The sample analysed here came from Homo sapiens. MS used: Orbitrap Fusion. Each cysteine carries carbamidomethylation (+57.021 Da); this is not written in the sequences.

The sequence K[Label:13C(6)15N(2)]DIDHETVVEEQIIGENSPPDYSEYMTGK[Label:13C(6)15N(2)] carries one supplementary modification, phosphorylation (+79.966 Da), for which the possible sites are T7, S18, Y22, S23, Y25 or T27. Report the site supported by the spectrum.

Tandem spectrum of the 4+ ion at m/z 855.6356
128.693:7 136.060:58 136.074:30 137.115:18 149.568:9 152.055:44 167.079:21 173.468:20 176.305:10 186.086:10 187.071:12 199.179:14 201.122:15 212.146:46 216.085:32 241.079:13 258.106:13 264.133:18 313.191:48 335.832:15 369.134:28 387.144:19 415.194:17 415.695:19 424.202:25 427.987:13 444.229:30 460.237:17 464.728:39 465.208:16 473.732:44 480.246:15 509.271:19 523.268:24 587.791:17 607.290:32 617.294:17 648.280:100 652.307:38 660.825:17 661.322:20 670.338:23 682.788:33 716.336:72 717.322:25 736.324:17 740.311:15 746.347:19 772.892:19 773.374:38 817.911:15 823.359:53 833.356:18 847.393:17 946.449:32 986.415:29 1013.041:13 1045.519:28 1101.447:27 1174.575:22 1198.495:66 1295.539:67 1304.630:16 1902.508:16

Localization to S18 is in line with y11^2+ at 648.280, y10 at 1198.495 and y11 at 1295.539; localization to Y22 is not. What is seen for y11^2+ at 648.280, y10 at 1198.495 and y11 at 1295.539 fits S18 and does not fit S23. Judged by y11^2+ at 648.280, y10 at 1198.495 and y11 at 1295.539, the fit is to S18 and not to Y25. S18 bears the modification, and the peptide is K[Label:13C(6)15N(2)]DIDHETVVEEQIIGENS[Phospho]PPDYSEYMTGK[Label:13C(6)15N(2)].

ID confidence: 99%
Peaks accounted for: {"648.28": "y11^2+", "716.34": "b12^2+", "1295.54": "y11", "1198.50": "y10", "823.36": "y7", "313.19": "y3", "212.15": "y2", "473.73": "b8^2+", "464.73": "b8-18^2+", "652.31": "b11^2+", "682.79": "y12-98^2+", "946.45": "b8", "607.29": "y5", "444.23": "y4", "136.07": "Y immonium", "986.42": "y8", "1045.52": "b9", "369.13": "internal EEQ-18", "1101.45": "y9", "424.20": "b7^2+", "523.27": "b9^2+", "1174.58": "b10", "415.70": "b7-17^2+", "772.89": "b13^2+", "746.35": "b6", "387.14": "internal EEQ", "137.12": "y1-18", "736.32": "y6", "847.39": "b7", "415.19": "b7-18^2+", "617.29": "b5", "587.79": "b10^2+", "465.21": "b8-17^2+", "480.25": "b4", "201.12": "internal TV", "258.11": "internal EQ", "187.07": "internal GE"}